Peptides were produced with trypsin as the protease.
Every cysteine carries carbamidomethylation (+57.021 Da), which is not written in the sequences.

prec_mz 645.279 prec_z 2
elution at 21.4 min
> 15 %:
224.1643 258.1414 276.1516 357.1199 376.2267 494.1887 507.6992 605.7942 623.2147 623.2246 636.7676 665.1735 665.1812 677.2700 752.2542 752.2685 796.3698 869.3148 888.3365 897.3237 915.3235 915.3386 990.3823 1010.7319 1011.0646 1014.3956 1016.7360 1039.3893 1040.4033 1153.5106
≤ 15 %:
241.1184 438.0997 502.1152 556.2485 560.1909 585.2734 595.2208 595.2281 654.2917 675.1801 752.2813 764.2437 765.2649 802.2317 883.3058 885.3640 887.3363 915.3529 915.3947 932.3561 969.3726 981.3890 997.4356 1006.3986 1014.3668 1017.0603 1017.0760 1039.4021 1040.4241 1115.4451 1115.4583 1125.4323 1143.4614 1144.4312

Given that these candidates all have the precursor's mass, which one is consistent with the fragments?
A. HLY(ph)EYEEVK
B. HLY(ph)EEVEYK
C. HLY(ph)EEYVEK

Answer: C
The counts of b and y ions that match are 6 for A, 6 for B and 10 for C.

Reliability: firm, 99%
Identified fragments: 258.1414 is y_2-H2O | 276.1516 is y_2 | 494.1887 is b_3 | 507.6992 is b_7²⁺ | 595.2281 is a_4 | 623.2246 is b_4 | 636.7676 is precursor-NH3²⁺ | 665.1812 is Y(ph)EEY internal | 752.2685 is b_5 | 796.3698 is y_6 | 887.3363 is a_6 | 897.3237 is b_6-H2O | 915.3235 is b_6 | 1014.3956 is b_7 | 1039.4021 is y_7 | 1115.4451 is a_8 | 1125.4323 is b_8-H2O | 1143.4614 is b_8